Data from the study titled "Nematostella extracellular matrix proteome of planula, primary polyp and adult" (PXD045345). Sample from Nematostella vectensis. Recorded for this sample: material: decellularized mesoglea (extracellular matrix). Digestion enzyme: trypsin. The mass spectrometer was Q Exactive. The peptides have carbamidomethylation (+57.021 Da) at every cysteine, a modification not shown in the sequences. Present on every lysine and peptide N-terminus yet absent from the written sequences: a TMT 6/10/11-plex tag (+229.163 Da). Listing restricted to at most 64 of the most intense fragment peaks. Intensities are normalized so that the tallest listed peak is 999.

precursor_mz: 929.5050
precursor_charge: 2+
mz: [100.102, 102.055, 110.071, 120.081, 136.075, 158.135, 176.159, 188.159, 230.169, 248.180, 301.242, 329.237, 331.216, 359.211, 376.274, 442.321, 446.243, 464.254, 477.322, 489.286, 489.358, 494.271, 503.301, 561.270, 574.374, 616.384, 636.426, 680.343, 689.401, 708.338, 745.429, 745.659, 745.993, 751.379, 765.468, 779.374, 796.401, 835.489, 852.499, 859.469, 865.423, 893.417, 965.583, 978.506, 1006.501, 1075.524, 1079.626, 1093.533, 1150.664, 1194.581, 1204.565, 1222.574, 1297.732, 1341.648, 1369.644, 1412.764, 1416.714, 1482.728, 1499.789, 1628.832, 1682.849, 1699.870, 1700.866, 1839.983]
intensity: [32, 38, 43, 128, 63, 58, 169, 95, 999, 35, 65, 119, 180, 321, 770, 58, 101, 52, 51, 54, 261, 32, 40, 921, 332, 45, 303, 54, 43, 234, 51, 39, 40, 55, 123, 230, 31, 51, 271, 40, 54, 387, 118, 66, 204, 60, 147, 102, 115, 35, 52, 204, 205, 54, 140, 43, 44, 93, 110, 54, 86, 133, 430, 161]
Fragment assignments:
y1 376.274
y2 489.358
y3 636.426
y4 765.468
y5 852.499
y6 965.583
y7 1079.626
y8 1150.664
y9 1297.732
y10 1412.764
y11 1499.789
b1 359.211
b2 446.243
b3 561.270
b4 708.338
b5 779.374
b6 893.417
b7 1006.501
b8 1093.533
b9 1222.574
b10 1369.644
b11 1482.728
b8-H2O 1075.524
b9-H2O 1204.565
a1 331.216
a4 680.343
a5 751.379
a6 865.423
a7 978.506
a9 1194.581
a10 1341.648
imm E 102.055
imm F 120.081
intact tag 230.169
Suggested sequence: ESDFANLSEFLK (confident, 99%)
Modified residues: only the fixed ones
Molecular formula: C79[13C]8H134N16[15N]2O26
Calculated monoisotopic mass: 1856.9926 Da
Precursor error: +1.5 ppm
Matched intensity: 74%
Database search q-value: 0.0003
Protein: FACT complex subunit SSRP1 (NEMVEDRAFT_v1g110962, A7SAG6)